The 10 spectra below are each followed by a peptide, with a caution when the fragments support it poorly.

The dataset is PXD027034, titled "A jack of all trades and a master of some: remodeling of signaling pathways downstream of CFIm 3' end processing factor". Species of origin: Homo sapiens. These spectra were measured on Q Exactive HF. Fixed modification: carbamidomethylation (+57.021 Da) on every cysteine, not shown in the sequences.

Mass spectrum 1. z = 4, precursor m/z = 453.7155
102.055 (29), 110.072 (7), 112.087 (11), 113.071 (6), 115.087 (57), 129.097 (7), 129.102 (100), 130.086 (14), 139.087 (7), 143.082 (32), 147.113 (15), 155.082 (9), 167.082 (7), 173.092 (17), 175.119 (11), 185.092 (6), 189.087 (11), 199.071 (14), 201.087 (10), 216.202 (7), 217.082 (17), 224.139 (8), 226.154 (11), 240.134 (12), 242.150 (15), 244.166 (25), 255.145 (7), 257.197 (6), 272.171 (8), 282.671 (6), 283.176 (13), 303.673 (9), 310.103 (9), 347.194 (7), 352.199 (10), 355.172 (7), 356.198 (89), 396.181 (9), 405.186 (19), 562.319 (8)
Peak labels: -
Peptide matches: no reliable match

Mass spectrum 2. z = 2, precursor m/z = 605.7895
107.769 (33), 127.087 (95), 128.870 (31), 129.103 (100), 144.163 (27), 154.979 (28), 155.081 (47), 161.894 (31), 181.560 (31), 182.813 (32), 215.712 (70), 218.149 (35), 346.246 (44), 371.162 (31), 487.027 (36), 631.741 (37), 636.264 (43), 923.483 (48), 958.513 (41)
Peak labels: -
Peptide matches: none found

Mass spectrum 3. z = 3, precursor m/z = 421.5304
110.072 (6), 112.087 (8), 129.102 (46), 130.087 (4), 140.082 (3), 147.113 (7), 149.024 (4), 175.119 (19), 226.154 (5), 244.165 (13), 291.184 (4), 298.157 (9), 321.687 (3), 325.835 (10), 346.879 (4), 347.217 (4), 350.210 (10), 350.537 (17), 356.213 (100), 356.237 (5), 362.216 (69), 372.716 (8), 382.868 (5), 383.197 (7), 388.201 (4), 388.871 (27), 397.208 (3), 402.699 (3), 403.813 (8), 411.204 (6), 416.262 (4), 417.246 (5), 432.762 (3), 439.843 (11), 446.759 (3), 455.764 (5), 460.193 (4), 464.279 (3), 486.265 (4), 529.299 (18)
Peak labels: -
Peptide matches: no reliable match

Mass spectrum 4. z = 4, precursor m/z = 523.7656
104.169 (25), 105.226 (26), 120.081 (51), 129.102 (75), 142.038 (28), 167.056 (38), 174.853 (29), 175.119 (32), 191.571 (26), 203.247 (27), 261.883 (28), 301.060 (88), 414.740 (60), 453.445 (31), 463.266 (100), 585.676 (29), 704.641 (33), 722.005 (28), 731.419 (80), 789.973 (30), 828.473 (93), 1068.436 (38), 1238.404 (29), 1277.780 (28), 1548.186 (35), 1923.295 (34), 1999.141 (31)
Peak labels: -
Peptide matches: no reliable match

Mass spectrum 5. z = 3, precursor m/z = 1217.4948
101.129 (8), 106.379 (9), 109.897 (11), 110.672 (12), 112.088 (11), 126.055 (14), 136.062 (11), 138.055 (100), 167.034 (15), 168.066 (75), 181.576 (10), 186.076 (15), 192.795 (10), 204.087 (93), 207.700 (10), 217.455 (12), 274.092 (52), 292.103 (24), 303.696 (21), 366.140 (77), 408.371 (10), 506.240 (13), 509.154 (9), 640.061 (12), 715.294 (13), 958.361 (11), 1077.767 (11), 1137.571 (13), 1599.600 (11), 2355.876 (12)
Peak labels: -
Peptide matches: unassigned

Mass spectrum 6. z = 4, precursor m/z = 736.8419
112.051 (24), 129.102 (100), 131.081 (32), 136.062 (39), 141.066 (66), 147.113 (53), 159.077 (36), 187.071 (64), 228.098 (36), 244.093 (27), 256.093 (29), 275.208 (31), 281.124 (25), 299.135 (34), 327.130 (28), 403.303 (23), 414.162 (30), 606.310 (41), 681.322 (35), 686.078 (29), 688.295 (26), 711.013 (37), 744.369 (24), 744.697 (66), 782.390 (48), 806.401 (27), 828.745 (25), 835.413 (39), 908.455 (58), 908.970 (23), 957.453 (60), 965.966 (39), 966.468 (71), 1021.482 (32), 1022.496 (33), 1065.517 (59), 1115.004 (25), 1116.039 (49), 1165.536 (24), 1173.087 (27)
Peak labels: -
Peptide matches: no reliable match

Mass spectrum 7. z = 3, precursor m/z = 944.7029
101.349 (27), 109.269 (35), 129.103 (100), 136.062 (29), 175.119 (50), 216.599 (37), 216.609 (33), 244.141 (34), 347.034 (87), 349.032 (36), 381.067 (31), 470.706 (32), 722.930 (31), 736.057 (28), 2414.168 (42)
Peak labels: -
Peptide matches: unidentified

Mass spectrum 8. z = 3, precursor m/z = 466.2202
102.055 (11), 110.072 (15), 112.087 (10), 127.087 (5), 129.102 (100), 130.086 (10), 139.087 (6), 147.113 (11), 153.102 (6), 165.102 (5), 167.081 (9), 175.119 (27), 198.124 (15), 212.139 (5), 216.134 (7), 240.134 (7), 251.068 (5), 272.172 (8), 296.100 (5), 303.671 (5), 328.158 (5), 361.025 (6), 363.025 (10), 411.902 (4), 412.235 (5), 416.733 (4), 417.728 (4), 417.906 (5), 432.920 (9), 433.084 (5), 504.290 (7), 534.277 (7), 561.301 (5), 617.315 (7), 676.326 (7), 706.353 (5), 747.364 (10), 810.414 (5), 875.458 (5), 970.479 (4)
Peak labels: -
Peptide matches: unidentified

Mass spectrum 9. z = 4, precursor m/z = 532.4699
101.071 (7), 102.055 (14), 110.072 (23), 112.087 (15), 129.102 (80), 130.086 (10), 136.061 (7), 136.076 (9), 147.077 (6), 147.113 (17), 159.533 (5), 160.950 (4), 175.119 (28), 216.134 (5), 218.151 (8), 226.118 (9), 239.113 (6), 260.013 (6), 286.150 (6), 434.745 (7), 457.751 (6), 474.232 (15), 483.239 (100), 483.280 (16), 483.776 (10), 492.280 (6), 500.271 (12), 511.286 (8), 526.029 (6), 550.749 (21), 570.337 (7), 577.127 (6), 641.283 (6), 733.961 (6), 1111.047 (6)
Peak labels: -
Peptide matches: no reliable match

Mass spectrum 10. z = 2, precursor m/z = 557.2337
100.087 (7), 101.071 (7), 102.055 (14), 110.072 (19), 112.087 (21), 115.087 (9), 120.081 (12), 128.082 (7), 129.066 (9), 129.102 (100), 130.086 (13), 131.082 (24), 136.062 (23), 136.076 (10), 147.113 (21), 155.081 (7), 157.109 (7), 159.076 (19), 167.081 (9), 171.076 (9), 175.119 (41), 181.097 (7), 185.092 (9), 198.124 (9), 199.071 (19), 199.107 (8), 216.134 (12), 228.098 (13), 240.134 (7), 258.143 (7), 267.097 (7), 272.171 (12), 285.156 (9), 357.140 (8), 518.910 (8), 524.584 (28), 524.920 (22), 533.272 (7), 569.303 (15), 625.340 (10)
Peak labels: -
Peptide matches: no reliable match